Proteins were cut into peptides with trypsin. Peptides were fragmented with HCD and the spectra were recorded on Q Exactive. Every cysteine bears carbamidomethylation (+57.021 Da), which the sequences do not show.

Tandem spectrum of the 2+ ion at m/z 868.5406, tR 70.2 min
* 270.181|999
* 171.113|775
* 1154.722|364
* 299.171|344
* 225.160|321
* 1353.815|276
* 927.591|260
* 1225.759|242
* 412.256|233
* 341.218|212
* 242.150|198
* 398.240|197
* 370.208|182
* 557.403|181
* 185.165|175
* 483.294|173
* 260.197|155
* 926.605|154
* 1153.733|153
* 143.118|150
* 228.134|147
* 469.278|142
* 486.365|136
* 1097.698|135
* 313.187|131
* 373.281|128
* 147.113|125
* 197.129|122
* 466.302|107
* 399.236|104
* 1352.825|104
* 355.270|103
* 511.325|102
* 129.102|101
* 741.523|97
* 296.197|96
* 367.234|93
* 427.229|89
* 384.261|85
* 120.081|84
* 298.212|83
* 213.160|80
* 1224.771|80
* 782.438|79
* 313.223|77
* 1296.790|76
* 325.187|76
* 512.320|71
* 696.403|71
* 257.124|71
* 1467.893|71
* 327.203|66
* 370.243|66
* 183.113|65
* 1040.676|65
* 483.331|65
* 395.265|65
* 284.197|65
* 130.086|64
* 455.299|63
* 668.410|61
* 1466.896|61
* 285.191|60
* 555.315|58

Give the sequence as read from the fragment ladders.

The 2+ precursor ion, m/z 868.5406, has neutral mass 1735.067 Da.

y ladder as read from the C-terminus, with water plus a proton (19.018) as the base:
y1 147.113: +128.095 = K
y2 260.197: +113.084 = L/I
y3 373.281: +113.084 = L/I
y4 486.365: +113.084 = L/I
y5 557.403: +71.038 = A
y7 741.523: +184.120 = possibly A + L/I
y ion 927.591: +186.068 = possibly W, or A + D, or E + G
y ion 1040.676: +113.085 = L/I
y ion 1097.698: +57.022 = G
y ion 1154.722: +57.024 = G
y ion 1225.759: +71.037 = A
y ion 1296.790: +71.031 = A
y ion 1353.815: +57.025 = G
y ion 1466.896: +113.081 = L/I
What is left from the last y ion to MH+: 269.18 = possibly L/I + R

The b series is read from the N-terminus and starts from a proton (1.007):
b2 171.113: +170.106 = possibly A + V, or G + L/I
b3 270.181: +99.068 = V
b ion 511.325: +241.144 = possibly L/I + Q
b ion 696.403: +185.078 = possibly A + N, or G + Q

Partial sequence: {170.106}VLGAAGGL{186.068}{184.120}ALLLK. L stands for leucine or isoleucine, which have the same mass.

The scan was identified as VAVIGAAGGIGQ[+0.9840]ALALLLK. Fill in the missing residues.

- VA: calculated 170.106, observed 170.106
- GQ[+0.9840]: calculated 186.064, observed 186.068
- AL: calculated 184.121, observed 184.120
Total: 1735.061 Da calculated, 1735.067 Da from the precursor.

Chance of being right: 95%
Fragment ions: 129.102 (y1-H2O+); 130.086 (y1-NH3+); 143.118 (a2+); 147.113 (y1+); 171.113 (b2+); 185.165 (internal VI-CO); 213.160 (internal VI); 228.134 (internal GGI); 242.150 (internal IGA); 257.124 (internal GAAG); 260.197 (y2+); 270.181 (b3+); 284.197 (internal AVI); 298.212 (internal LAL); 299.171 (internal AGGI); 313.187 (internal IGAA); 341.218 (internal AVIG); 355.270 (y3-H2O+); 373.281 (y3+); 483.331 (a6+); 486.365 (y4+); 511.325 (b6+); 557.403 (y5+); 668.410 (a9+); 696.403 (b9+); 741.523 (y7+); 927.591 (y9+); 1040.676 (y10+); 1097.698 (y11+); 1154.722 (y12+); 1225.759 (y13+); 1296.790 (y14+); 1353.815 (y15+); 1466.896 (y16+); 1467.893 (y16+ M+1)